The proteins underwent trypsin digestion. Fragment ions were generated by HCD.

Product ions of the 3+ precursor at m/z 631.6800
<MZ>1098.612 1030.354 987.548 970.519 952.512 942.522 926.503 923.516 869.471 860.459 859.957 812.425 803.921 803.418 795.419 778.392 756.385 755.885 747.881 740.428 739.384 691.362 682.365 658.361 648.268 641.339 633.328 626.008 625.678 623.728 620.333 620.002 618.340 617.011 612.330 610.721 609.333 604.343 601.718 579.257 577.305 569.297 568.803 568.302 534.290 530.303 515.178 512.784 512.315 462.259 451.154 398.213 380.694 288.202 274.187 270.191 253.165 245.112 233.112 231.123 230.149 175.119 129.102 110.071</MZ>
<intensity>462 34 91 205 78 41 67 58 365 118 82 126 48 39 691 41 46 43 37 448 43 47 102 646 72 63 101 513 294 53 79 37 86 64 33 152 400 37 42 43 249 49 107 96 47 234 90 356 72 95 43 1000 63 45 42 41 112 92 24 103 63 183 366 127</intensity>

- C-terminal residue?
  R, that is, arginine.

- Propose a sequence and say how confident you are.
  LRLELDETKHQNQLR (confident)

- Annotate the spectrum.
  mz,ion
110.071,Imm-H
175.119,y1
230.149,internal TK
253.165,b2-NH3
270.191,b2
288.202,y2
398.213,y6++
462.259,y7++
512.315,b4
512.784,y8++
530.303,y4
568.302,y9-H2O++
568.803,y9-H2O++ isotope
577.305,y9++
609.333,b10-H2O++
618.340,b10++
625.678,parent-H2O+++
626.008,parent-NH3+++
641.339,y5-NH3
658.361,y5
682.365,b11++
691.362,y11++
739.384,b12++
740.428,b6
755.885,y12++
756.385,y12++ isotope
778.392,y6-NH3
795.419,y6
803.418,b13++
803.921,b13++ isotope
812.425,y13++
859.957,b14++
860.459,b14++ isotope
869.471,b7
923.516,y7
942.522,a8
952.512,b8-H2O
970.519,b8
1098.612,b9

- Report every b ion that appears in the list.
  b2, b4, b6, b7, b8, b9, b10, b11, b12, b13 and b14.

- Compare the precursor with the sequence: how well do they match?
  Calc. m/z 631.6815, error -2.4 ppm.